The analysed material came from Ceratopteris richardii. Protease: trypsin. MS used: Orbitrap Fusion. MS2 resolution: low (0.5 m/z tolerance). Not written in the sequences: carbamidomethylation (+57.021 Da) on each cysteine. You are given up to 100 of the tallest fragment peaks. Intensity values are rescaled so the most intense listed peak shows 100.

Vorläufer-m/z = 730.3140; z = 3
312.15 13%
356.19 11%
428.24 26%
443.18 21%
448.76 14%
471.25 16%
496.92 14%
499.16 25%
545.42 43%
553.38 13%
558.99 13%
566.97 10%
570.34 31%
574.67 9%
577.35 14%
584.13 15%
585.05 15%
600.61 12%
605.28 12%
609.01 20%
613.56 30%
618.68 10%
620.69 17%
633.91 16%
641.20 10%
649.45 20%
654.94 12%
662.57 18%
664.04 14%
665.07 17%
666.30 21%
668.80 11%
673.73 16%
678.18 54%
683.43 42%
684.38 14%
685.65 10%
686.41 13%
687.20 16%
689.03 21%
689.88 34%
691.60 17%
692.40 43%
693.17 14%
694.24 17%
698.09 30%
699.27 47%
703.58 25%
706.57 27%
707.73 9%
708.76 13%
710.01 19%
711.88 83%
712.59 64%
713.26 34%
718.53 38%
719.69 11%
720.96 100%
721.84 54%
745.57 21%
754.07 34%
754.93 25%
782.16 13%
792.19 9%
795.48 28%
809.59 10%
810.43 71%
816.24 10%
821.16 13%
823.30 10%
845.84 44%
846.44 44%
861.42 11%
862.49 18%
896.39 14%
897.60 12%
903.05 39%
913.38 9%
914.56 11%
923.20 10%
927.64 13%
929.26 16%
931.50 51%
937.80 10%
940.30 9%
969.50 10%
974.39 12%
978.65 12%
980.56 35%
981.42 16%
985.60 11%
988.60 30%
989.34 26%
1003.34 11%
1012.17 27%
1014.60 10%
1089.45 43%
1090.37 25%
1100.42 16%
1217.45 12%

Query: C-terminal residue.
That is lysine (K).

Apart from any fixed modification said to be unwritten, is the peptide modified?
No.

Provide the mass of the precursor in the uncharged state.
M = (m/z − 1.00728) × 3 = 2187.920 Da.

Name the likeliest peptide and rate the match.
1. DPDGNALECQPSYMHETPK 0.99

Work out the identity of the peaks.
499.16 b5, 545.42 y9^2+, 570.34 b6, 683.43 b7, 684.38 b7 M+1, 692.40 y18^3+, 754.07 y12^2+, 810.43 y13^2+, 845.84 y14^2+, 903.05 y15^2+, 931.50 y16^2+, 989.34 y17^2+, 1089.45 y9, 1090.37 y9 M+1, 1100.42 b10

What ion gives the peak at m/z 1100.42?
The m/z 1100.42 peak is b10, meaning the first 10 residues (DPDGNALECQ), charge 1+.